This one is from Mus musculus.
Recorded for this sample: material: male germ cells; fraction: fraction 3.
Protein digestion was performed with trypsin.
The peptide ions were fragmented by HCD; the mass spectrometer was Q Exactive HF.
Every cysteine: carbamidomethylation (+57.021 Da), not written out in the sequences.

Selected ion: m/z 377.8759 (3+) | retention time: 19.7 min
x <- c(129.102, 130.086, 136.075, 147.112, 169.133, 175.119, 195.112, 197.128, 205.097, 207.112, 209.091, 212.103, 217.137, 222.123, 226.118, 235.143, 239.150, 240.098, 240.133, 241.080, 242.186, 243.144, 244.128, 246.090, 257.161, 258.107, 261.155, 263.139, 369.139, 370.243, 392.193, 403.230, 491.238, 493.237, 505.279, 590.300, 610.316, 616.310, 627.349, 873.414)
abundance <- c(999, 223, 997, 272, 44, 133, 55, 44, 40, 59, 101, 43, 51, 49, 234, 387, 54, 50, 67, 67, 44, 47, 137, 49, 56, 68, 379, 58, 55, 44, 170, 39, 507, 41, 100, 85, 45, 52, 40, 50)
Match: IKQEQLMNK
ID confidence: 99%
Close rivals: none close
Error: -5.2 ppm
Intensity explained: 43%
Bond coverage: 6 of 8
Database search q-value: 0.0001
Residues the ladder does not order: I1-K2, E4-Q5
Peaks accounted for: [(129.10, "y1-H2O"), (130.09, "y1-NH3"), (147.11, "y1"), (242.19, "b2"), (243.14, "y2-H2O"), (244.13, "y2-NH3"), (261.16, "y2"), (370.24, "b3"), (392.19, "y3"), (505.28, "y4"), (610.32, "b5-NH3"), (616.31, "y5-NH3"), (627.35, "b5"), (873.41, "y7-NH3")]